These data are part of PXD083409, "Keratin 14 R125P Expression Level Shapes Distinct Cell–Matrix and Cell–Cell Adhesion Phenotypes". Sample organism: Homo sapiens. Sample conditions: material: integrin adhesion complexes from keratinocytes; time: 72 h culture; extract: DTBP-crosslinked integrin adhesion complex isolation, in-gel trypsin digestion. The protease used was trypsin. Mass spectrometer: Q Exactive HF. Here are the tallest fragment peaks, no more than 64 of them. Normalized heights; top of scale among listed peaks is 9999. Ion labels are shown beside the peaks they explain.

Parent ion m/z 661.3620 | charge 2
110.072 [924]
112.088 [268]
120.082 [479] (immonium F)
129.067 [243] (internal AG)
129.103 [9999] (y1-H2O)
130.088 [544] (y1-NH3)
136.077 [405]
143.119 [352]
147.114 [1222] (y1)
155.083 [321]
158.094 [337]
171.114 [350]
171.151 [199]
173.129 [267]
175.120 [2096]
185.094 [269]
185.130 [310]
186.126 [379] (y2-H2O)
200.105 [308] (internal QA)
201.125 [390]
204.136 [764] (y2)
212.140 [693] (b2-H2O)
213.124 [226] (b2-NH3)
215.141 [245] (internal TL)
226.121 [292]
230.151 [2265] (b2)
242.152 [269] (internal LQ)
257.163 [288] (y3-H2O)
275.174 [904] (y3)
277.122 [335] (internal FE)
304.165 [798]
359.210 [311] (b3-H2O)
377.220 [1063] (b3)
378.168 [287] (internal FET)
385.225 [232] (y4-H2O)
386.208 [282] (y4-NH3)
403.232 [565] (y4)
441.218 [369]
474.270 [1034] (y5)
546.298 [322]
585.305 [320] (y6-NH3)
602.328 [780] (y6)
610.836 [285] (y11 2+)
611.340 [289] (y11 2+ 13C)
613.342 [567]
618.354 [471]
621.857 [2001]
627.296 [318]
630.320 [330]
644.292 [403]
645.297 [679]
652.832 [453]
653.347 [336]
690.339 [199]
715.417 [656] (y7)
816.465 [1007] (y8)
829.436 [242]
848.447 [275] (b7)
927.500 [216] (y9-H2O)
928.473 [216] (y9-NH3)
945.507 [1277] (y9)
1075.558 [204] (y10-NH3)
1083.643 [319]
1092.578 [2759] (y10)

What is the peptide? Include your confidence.
TKFETLQAQAGK (very strong)

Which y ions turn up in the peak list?
y1, y2, y3, y4, y5, y6, y7, y8, y9, y10 and y11.